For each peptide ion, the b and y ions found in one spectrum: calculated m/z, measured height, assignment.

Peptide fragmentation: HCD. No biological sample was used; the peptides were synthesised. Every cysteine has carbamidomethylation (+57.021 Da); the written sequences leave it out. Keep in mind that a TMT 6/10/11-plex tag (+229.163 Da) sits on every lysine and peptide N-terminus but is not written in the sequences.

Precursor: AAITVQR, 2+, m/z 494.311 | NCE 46
[
175.119: 910 "y(1)"
301.207: 440 "b(1)"
303.178: 100 "y(2)"
372.244: 1000 "b(2)"
402.246: 80 "y(3)"
485.328: 870 "b(3)"
503.294: 100 "y(4)"
586.376: 640 "b(4)"
616.378: 50 "y(5)"
685.445: 40 "b(5)"
687.415: 90 "y(6)"
]

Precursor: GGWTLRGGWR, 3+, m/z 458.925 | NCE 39
[
175.119: 760 "y(1)"
209.614: 10 "y(3)²⁺"
287.192: 80 "b(1)"
344.213: 360 "b(2)"
361.198: 60 "y(2)"
372.716: 120 "y(6)²⁺"
418.220: 110 "y(3)"
423.241: 60 "y(7)²⁺"
450.766: 150 "b(6)²⁺"
475.241: 1000 "y(4)"
479.277: 40 "b(7)²⁺"
507.788: 260 "b(8)²⁺"
516.280: 70 "y(8)²⁺"
530.292: 580 "b(3)"
544.791: 90 "y(9)²⁺"
600.827: 290 "b(9)²⁺"
631.342: 610 "y(5)"
744.424: 70 "y(6)"
]

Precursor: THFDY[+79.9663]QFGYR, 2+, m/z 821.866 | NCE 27
[
175.119: 480 "y(1)"
331.218: 480 "b(1)"
338.182: 90 "y(2)"
395.204: 210 "y(3)"
468.277: 320 "b(2)"
542.272: 120 "y(4)"
551.234: 150 "b(6)²⁺"
615.345: 140 "b(3)"
653.279: 130 "b(8)²⁺"
656.761: 210 "y(9)²⁺"
670.331: 70 "y(5)"
730.372: 1000 "b(4)"
734.810: 50 "b(9)²⁺"
913.360: 770 "y(6)"
973.402: 80 "b(5)"
1028.387: 130 "y(7)"
1101.460: 90 "b(6)"
1175.456: 140 "y(8)"
1248.529: 70 "b(7)"
1305.550: 70 "b(8)"
1312.515: 210 "y(9)"
1468.614: 160 "b(9)"
]

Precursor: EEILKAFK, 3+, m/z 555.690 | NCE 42
[
359.213: 370 "b(1)"
376.276: 1000 "y(1)"
476.323: 130 "y(4)²⁺"
488.255: 690 "b(2)"
523.344: 380 "y(2)"
532.865: 190 "y(5)²⁺"
536.344: 270 "b(5)²⁺"
571.863: 110 "b(6)²⁺"
589.407: 140 "y(6)²⁺"
594.381: 540 "y(3)"
601.339: 420 "b(3)"
645.397: 130 "b(7)²⁺"
653.929: 210 "y(7)²⁺"
714.424: 290 "b(4)"
951.639: 90 "y(4)"
]

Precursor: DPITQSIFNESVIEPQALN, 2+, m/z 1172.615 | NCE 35
[
133.061: 90 "y(1)"
246.145: 90 "y(2)"
345.197: 550 "b(1)"
542.293: 1000 "y(5)"
555.334: 310 "b(3)"
656.382: 130 "b(4)"
671.336: 90 "y(6)"
784.440: 370 "b(5)"
871.472: 480 "b(6)"
984.556: 550 "b(7)"
1131.625: 240 "b(8)"
1245.668: 170 "b(9)"
1374.710: 200 "b(10)"
1461.742: 170 "b(11)"
1560.790: 120 "y(14)"
1673.895: 100 "b(13)"
1802.937: 120 "b(14)"
]

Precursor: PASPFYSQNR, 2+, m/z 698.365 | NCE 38
[
175.119: 800 "y(1)"
289.162: 130 "y(2)"
327.223: 70 "b(1)"
398.260: 800 "b(2)"
417.220: 110 "y(3)"
485.292: 1000 "b(3)"
504.252: 190 "y(4)"
667.316: 140 "y(5)"
729.413: 800 "b(5)"
814.384: 80 "y(6)"
892.477: 360 "b(6)"
911.437: 600 "y(7)"
979.509: 140 "b(7)"
998.469: 320 "y(8)"
1069.506: 190 "y(9)"
1107.567: 50 "b(8)"
]

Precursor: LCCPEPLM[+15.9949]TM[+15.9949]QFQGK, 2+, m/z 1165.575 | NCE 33
[
343.254: 670 "b(1)"
376.276: 340 "y(1)"
433.297: 720 "y(2)"
503.285: 600 "b(2)"
561.356: 430 "y(3)"
663.316: 800 "b(3)"
708.424: 320 "y(4)"
721.373: 50 "y(10)²⁺"
760.368: 50 "b(4)"
836.483: 170 "y(5)"
889.411: 1000 "b(5)"
983.518: 80 "y(6)"
986.464: 50 "b(6)"
1084.566: 90 "y(7)"
1099.548: 320 "b(7)"
1231.601: 20 "y(8)"
1246.583: 40 "b(8)"
1347.631: 20 "b(9)"
1441.738: 30 "y(10)"
]

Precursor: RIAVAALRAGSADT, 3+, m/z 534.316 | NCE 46
[
120.066: 969 "y(1)"
235.092: 261 "y(2)"
250.181: 1000 "b(2)²⁺"
335.234: 77 "b(4)²⁺"
370.753: 169 "b(5)²⁺"
406.271: 461 "b(6)²⁺"
462.813: 385 "b(7)²⁺"
499.355: 123 "b(2)"
540.864: 77 "b(8)²⁺"
648.409: 169 "b(11)²⁺"
741.441: 246 "b(13)²⁺"
790.405: 92 "y(8)"
811.535: 200 "b(6)"
861.442: 138 "y(9)"
924.619: 62 "b(7)"
932.480: 246 "y(10)"
1031.548: 92 "y(11)"
1102.585: 108 "y(12)"
]